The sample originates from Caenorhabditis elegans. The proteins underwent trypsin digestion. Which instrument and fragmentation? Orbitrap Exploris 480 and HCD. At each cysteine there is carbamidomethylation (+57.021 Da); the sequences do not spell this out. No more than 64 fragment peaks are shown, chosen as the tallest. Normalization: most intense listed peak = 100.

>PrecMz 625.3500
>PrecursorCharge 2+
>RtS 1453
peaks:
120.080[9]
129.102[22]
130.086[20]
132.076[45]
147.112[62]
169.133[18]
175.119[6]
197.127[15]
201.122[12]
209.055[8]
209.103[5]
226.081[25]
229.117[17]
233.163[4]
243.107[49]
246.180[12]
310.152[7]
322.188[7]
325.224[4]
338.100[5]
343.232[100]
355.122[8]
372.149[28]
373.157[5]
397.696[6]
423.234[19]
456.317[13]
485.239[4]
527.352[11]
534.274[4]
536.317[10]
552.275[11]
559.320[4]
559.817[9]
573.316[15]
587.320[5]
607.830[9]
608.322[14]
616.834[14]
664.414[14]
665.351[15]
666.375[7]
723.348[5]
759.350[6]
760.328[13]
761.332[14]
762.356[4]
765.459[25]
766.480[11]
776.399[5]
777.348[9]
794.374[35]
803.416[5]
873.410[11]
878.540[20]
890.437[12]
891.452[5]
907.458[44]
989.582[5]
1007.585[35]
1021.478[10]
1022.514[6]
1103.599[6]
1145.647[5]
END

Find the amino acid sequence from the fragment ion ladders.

With a charge of 2+, the precursor at m/z 625.3500 amounts to 1248.685 Da as a neutral molecule.

We read the y series from the C-terminus, starting from water plus a proton (19.018):
y1 147.112: +128.094 = K
y2 246.180: +99.068 = V
y3 343.232: +97.052 = P
y4 456.317: +113.085 = L/I
y5 527.352: +71.035 = A
y6 664.414: +137.062 = H
y7 765.459: +101.045 = T
y8 878.540: +113.081 = L/I
y9 1007.585: +129.045 = E
The whole peptide (MH+) lies 242.11 above the last y ion, matching possibly E + L/I, or N + Q (order not shown)

Beginning at a proton (1.007), read the b ions from the N-terminus:
b2 243.107: +242.100 = possibly N + Q (order not shown)
b3 372.149: +129.042 = E
b4 485.239: +113.090 = L/I
b(n) 794.374: +309.135 = a gap that this step does not resolve
b(n) 907.458: +113.084 = L/I
MH+ - H2O - last b ion: 324.22 = a gap that this step does not resolve

The steps fix <242.100>ELTHALPVK, where a mass stands for residues that they leave open. Mass does not tell L from I, so L stands for either.

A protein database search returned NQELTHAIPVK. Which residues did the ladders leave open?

242.100 Da is NQ, whose residues add up to 242.102.
Its calculated mass is 1248.683 Da, and the precursor gives 1248.685.

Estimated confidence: very strong
Peak labels:
- y3, 343.232
- y1, 147.112
- b2, 243.107
- b8, 907.458
- b7, 794.374
- y9, 1007.585
- b3, 372.149
- y7, 765.459
- b2-NH3, 226.081
- y1-H2O, 129.102
- y1-NH3, 130.086
- y8, 878.540
- internal LTHA, 423.234
- internal PV-CO, 169.133
- internal PV, 197.127
- parent-NH3^2, 616.834
- y6, 664.414
- y4, 456.317
- y2, 246.180
- b8-NH3, 890.437
- y5, 527.352
- b7-NH3, 777.348
- y10-NH3^2, 559.817
- b3-NH3, 355.122
- internal THA, 310.152
- internal HAI, 322.188
- b7^2, 397.696
- internal HA, 209.103
- y9-H2O, 989.582
- b4, 485.239
- y3-H2O, 325.224
- y10-H2O^2, 559.320